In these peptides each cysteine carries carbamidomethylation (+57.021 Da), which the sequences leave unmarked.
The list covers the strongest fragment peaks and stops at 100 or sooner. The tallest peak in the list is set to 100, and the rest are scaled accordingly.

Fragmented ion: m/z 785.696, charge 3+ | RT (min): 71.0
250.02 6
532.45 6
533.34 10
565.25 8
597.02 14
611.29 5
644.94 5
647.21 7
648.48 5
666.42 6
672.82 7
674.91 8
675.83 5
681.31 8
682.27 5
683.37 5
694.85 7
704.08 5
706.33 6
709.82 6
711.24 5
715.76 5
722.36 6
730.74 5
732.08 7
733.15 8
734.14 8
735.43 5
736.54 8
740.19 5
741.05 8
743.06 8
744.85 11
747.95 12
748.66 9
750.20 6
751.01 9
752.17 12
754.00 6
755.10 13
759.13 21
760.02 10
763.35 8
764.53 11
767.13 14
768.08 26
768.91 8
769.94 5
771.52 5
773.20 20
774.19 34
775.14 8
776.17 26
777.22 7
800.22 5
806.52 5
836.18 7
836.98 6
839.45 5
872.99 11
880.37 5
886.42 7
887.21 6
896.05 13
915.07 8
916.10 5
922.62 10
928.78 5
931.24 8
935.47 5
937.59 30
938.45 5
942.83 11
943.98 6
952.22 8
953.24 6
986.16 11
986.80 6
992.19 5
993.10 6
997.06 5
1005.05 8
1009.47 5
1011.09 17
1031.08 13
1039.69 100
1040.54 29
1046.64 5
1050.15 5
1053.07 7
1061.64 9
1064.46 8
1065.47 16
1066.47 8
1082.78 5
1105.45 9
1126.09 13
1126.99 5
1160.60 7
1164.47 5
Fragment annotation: 565.25 y5; 806.52 y7; 759.13 y13^2+; 872.99 y15^2+; 937.59 y16^2+; 1011.09 y17^2+; 1039.69 y18^2+; 747.95 y19^3+; 611.29 b5; 740.19 b6; 896.05 b15^2+; 1005.05 b17^2+; 1061.64 b18^2+; 1105.45 b19^2+; 922.62 b16-H2O^2+
Possible identities:
1. NYGFEEVNHQMAEQLAM(+15.99)ISK [0.98]
Chemical formula: C101H155N27O34S2
Cleavages seen: 12 of 19
Observed mass: 2354.066 Da

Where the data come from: The proteins underwent trypsin digestion. Note that fragmentation was by CID. Expect fragment mass errors of up to 0.5 m/z.